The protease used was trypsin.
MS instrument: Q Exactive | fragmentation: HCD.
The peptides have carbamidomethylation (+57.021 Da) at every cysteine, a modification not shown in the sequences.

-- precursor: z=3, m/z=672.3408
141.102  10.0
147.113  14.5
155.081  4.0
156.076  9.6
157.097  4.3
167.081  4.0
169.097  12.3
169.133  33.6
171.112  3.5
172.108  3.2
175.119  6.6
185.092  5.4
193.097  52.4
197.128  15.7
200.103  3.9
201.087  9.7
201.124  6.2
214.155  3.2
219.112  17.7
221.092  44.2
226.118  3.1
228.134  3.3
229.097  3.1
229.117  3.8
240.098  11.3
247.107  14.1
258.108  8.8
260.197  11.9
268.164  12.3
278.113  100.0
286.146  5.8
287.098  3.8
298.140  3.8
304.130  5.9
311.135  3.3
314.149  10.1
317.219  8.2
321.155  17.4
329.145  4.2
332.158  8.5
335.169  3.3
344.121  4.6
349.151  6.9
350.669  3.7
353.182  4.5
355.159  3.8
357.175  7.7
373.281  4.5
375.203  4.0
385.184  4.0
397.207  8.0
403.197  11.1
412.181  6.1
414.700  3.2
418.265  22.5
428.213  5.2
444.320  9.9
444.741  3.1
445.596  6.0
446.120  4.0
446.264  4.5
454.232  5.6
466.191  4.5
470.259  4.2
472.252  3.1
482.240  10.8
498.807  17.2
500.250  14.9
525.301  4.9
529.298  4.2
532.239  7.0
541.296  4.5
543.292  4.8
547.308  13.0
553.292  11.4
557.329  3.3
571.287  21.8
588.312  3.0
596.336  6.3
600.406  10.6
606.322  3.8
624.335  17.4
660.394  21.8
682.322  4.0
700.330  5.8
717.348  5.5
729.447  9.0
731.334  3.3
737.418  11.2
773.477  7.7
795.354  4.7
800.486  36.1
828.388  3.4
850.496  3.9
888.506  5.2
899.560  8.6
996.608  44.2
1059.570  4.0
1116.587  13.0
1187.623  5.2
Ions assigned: y1 +K 147.113, y2 +I 260.197, y3 +G 317.219, y4 +T 418.265, y5 +E 547.308, y6 +L 660.394, y7 +L 773.477, y8 +D 888.506, y10 +GN 1059.570, y11 +G 1116.587, y12 +A 1187.623, b2 +PA 169.097, b4 +PS 353.182, b5 +F 500.250, b6 +A 571.287, b7 +E 700.330, b8 +Q 828.388, y4-NH3^2+ 201.124, y5-H2O 529.298, b4-H2O 335.169, b5-H2O 482.240, b7-H2O 682.322, a2 141.102, a5 472.252, a6 543.292, GND internal 287.098, AEQ-H2O internal 311.135, PSF-H2O internal 314.149, AEQ internal 329.145, PSF internal 332.158, GGND internal 344.121, APSF internal 403.197, PSFAE internal 532.239
Sequences that fit:
1. PAPSFAEQAGGNDLLETGIK [99%]
Mods: none
Theoretical neutral mass: 2014.0007 Da
Backbone bonds with an ion: 16 of 19
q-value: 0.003
Order taken from the database: P1-A2, P3-S4, G11-N12